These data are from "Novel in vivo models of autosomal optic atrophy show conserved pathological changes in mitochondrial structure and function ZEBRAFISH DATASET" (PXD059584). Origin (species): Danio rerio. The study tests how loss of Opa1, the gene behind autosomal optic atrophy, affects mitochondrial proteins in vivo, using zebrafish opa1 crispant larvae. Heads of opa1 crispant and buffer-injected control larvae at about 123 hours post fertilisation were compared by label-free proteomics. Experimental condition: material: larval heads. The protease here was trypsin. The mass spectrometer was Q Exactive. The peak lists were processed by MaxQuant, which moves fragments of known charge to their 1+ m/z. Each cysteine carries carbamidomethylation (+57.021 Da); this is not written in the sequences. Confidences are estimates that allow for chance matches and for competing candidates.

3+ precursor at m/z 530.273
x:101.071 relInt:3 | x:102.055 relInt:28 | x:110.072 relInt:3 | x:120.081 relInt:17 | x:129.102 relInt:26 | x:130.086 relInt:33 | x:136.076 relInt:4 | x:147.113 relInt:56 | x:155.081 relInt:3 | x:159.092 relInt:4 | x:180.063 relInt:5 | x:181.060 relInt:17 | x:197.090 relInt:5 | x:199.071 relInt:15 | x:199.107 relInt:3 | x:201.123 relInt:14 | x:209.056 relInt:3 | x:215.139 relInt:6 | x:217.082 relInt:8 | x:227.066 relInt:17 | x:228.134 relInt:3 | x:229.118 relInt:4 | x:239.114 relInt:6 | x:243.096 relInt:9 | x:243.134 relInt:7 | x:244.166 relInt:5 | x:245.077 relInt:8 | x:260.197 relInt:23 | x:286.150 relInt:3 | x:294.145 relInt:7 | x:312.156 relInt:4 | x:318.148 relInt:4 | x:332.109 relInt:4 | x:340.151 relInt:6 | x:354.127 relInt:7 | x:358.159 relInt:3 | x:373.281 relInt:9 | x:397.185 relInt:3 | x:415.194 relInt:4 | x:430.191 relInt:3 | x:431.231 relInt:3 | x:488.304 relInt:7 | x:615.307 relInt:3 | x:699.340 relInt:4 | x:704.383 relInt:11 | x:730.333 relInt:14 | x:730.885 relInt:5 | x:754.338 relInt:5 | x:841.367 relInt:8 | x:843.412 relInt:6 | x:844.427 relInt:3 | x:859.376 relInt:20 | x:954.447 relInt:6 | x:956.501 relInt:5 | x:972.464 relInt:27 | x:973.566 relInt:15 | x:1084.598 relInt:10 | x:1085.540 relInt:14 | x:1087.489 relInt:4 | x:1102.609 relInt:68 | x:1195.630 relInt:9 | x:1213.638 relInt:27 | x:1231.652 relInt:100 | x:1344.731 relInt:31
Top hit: EDLEERLSEDLLK (0.99)
PTMs: none
Formula: C67H113N17O27
Intensity explained: 71%
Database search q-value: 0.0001
Protein: Retinol-binding protein 3 isoform X1 (rbp3, A0AC58GUV7)
Taxon: Danio rerio
Precursor neutral mass: 1587.797 Da
Stretches of unproven order: E1-D2, R6-L7
Fragment annotation:
x:101.071 relInt:3 ion:none | x:102.055 relInt:28 ion:a1 | x:110.072 relInt:3 ion:none | x:120.081 relInt:17 ion:none | x:129.102 relInt:26 ion:y1-18 | x:130.086 relInt:33 ion:y1-17 | x:136.076 relInt:4 ion:none | x:147.113 relInt:56 ion:y1 | x:155.081 relInt:3 ion:none | x:159.092 relInt:4 ion:none | x:180.063 relInt:5 ion:none | x:181.060 relInt:17 ion:none | x:197.090 relInt:5 ion:none | x:199.071 relInt:15 ion:none | x:199.107 relInt:3 ion:none | x:201.123 relInt:14 ion:internal-LS | x:209.056 relInt:3 ion:none | x:215.139 relInt:6 ion:internal-LE-28 | x:217.082 relInt:8 ion:a2 | x:227.066 relInt:17 ion:b2-18 | x:228.134 relInt:3 ion:none | x:229.118 relInt:4 ion:internal-DL | x:239.114 relInt:6 ion:none | x:243.096 relInt:9 ion:none | x:243.134 relInt:7 ion:internal-LE | x:244.166 relInt:5 ion:none | x:245.077 relInt:8 ion:b2 | x:260.197 relInt:23 ion:y2 | x:286.150 relInt:3 ion:internal-ER | x:294.145 relInt:7 ion:none | x:312.156 relInt:4 ion:none | x:318.148 relInt:4 ion:none | x:332.109 relInt:4 ion:internal-SED | x:340.151 relInt:6 ion:b3-18 | x:354.127 relInt:7 ion:none | x:358.159 relInt:3 ion:b3 | x:373.281 relInt:9 ion:y3 | x:397.185 relInt:3 ion:internal-EER-18 | x:415.194 relInt:4 ion:internal-EER | x:430.191 relInt:3 ion:none | x:431.231 relInt:3 ion:none | x:488.304 relInt:7 ion:y4 | x:615.307 relInt:3 ion:none | x:699.340 relInt:4 ion:none | x:704.383 relInt:11 ion:y6 | x:730.333 relInt:14 ion:none | x:730.885 relInt:5 ion:none | x:754.338 relInt:5 ion:b6-18 | x:841.367 relInt:8 ion:none | x:843.412 relInt:6 ion:none | x:844.427 relInt:3 ion:none | x:859.376 relInt:20 ion:none | x:954.447 relInt:6 ion:b8-18 | x:956.501 relInt:5 ion:none | x:972.464 relInt:27 ion:b8 | x:973.566 relInt:15 ion:y8 | x:1084.598 relInt:10 ion:y9-18 | x:1085.540 relInt:14 ion:none | x:1087.489 relInt:4 ion:none | x:1102.609 relInt:68 ion:y9 | x:1195.630 relInt:9 ion:none | x:1213.638 relInt:27 ion:y10-18 | x:1231.652 relInt:100 ion:y10 | x:1344.731 relInt:31 ion:y11